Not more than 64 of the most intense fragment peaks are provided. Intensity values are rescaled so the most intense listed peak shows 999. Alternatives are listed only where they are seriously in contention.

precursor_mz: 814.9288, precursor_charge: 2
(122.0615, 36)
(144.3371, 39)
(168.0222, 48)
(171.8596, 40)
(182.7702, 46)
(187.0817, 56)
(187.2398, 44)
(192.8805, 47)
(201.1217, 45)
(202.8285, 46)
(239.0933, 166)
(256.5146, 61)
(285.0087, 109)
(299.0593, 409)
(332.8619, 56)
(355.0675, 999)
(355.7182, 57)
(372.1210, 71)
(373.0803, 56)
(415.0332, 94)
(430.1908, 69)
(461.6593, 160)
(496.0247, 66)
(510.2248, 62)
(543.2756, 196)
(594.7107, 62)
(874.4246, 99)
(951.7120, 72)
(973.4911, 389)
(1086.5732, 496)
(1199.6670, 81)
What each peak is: 874.4246 (y(9)), 973.4911 (y(10) +V), 1086.5732 (y(11) +L), 1199.6670 (y(12) +I), 430.1908 (b(4)), 543.2756 (b(5) +I), 201.1217 (y(2)-NH3)
Match: DSINILVDGQDAAVAK [good, 90%]
Mods: none
Chemical formula: C69H117N19O26
Error: +0.8 ppm
Matched intensity: 32%
Bonds covered: 4 of 15
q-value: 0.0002
Measured neutral mass: 1627.843 Da
Stretches of unproven order: D1-N4, D8-K16

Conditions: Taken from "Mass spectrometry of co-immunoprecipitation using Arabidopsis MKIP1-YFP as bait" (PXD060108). The sample is from Arabidopsis thaliana. Recorded for this sample: strain: Col-0; extract: anti-YFP co-immunoprecipitate. The digesting enzyme was trypsin. Instrument: Q Exactive. Note that fragments of known charge are reported as if singly charged.